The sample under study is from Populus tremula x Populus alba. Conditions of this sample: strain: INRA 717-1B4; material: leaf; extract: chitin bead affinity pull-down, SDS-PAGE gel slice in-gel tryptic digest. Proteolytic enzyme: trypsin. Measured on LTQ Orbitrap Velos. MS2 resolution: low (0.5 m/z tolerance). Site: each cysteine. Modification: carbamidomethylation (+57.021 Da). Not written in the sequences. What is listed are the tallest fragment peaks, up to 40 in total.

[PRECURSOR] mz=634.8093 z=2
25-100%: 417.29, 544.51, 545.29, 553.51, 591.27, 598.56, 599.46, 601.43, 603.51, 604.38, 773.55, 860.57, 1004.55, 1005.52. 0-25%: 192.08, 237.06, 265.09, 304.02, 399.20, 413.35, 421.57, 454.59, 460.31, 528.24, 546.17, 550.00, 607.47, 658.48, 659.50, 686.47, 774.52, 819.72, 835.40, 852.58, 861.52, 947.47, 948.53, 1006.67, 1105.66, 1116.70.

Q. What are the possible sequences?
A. YTGSSDLQLER, probability 99%

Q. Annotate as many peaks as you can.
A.
- a2, 237.06
- b2, 265.09
- y2 or b3-H2O, 304.02
- y3-H2O, 399.20
- y3, 417.29
- y4-NH3, 528.24
- y10-H2O^2, 544.51
- y4, 545.29
- y10^2, 553.51
- y5, 658.48
- y6, 773.55
- y6+i, 774.52
- b8-NH3, 835.40
- b8, 852.58
- y7, 860.57
- y7+i, 861.52
- y8, 947.47
- y9, 1004.55
- y9+i, 1005.52
- y10, 1105.66

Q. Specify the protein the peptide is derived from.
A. Uncharacterized protein (POPTR_001G272700v4, A0ACC0TLG4, Populus trichocarpa), residues 36 to 46 (other genes whose proteins hold it: 4).

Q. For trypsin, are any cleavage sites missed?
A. No missed cleavages.

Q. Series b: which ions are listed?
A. b2 and b8.